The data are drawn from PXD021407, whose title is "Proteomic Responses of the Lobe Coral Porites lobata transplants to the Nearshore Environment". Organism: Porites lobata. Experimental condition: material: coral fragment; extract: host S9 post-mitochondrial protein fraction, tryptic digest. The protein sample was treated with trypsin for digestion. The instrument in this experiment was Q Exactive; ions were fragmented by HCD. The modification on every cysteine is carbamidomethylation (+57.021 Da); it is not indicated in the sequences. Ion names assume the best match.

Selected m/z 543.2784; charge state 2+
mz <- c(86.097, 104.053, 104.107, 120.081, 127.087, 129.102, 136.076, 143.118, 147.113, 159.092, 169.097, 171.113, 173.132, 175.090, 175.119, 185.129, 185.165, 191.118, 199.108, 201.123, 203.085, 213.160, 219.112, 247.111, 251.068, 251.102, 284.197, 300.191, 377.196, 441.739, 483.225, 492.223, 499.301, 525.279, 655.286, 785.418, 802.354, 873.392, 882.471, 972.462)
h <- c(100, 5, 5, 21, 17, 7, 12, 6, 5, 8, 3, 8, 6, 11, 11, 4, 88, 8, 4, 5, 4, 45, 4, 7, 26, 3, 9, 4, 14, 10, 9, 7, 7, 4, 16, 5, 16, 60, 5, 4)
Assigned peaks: y1 (175.119); y3 (377.196); y4 (492.223); y5 (655.286); y6 (802.354); y7 (873.392); y8 (972.462); b2 (213.160); b3 (284.197); a2 (185.165); int(VA-CO) (143.118); int(VA) (171.113); int(MA-CO) (175.090); int(AF-CO) (191.118); int(MA) (203.085); int(AF) (219.112); imm. L/I (86.097); imm. M (104.053); imm. F (120.081); imm. Y (136.076)
Proposed peptide: IVAFYDMAR - firm, 99%
Mods: none
Elemental formula: C50H76N12O13S
Calculated mass: 1084.5376 Da
Matched intensity: 76%
Bonds covered: 7 of 8
From protein: H(+)-transporting two-sector ATPase (PLOB_00013725, A0ABN8NDQ8)
Residues: 547-555
Organism: Porites lobata
Measured neutral mass: 1084.542 Da
Stretches of unproven order: M7-A8